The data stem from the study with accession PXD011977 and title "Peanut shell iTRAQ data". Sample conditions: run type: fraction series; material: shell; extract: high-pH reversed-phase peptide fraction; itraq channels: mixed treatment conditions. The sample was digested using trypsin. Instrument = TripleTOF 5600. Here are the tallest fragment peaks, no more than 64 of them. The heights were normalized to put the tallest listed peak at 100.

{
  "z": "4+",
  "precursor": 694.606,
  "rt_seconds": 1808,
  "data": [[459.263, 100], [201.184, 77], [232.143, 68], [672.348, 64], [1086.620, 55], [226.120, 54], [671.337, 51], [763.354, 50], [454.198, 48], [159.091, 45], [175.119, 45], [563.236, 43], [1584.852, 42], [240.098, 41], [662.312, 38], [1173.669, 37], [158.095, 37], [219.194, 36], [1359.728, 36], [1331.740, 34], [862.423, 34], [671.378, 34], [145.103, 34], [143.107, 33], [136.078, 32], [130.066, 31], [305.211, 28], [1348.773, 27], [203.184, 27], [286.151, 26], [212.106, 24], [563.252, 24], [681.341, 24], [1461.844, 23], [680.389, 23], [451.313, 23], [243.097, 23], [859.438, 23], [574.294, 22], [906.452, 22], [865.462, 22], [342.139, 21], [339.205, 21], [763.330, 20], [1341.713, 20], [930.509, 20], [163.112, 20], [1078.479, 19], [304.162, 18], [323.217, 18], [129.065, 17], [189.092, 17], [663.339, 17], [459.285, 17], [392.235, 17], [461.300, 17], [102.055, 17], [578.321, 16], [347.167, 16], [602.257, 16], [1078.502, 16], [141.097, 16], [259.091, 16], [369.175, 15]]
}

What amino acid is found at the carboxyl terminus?
Arginine, R.

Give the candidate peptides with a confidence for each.
(+304.21)-SK(+304.21)FDSWPQITDVTVSEDGR
Match probability: 0.99

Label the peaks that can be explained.
mz,ion
102.055,imm(E)
158.095,y1-NH3
159.091,imm(W)
175.119,y1
232.143,y2
305.211,cleaved tag
347.167,y3
563.236,y5
662.312,y6
671.378,b6-H2O++
680.389,b6++
763.354,y7
862.423,y8
1078.502,y10
1086.620,b4
1173.669,b5
1359.728,b6
1584.852,b8

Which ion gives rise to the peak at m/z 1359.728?
m/z 1359.728 represents b6, namely the first 6 residues (SKFDSW), charge 1+.

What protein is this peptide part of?
HP domain-containing protein (Ahy_A04g020442, A0A445DHP5), residues 335 to 353.

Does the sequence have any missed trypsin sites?
The count is 1, after K2.